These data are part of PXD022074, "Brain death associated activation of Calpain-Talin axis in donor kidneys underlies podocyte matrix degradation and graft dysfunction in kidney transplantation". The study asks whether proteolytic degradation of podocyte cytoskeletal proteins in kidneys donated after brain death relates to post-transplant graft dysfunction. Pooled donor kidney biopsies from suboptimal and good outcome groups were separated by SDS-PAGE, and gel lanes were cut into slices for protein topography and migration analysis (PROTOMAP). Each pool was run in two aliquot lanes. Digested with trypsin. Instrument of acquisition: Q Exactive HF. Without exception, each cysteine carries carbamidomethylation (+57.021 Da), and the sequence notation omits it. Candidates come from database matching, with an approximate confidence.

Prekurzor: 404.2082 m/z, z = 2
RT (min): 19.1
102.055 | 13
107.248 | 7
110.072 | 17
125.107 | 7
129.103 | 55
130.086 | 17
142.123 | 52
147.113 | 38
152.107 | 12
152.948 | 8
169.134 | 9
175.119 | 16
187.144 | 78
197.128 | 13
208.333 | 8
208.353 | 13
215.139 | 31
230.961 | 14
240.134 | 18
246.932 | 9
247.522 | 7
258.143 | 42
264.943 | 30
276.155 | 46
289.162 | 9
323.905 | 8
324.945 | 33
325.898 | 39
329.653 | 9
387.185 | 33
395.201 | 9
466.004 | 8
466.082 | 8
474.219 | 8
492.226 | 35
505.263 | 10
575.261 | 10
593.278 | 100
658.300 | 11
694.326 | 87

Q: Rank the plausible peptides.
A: LTTSEEK - 99%

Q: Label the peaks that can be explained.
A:
m/z 593.278: y5
m/z 694.326: y6
m/z 187.144: a2
m/z 129.103: y1-18
m/z 276.155: y2
m/z 258.143: y2-18
m/z 147.113: y1
m/z 492.226: y4
m/z 387.185: y3-18
m/z 215.139: b2
m/z 130.086: y1-17
m/z 197.128: b2-18
m/z 102.055: imm(E)
m/z 575.261: y5-18
m/z 395.201: p-18^2
m/z 474.219: y4-18

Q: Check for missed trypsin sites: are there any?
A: None were missed.

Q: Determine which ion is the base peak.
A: At m/z 593.278: y5, corresponding to the last 5 residues (TSEEK), charge 1+.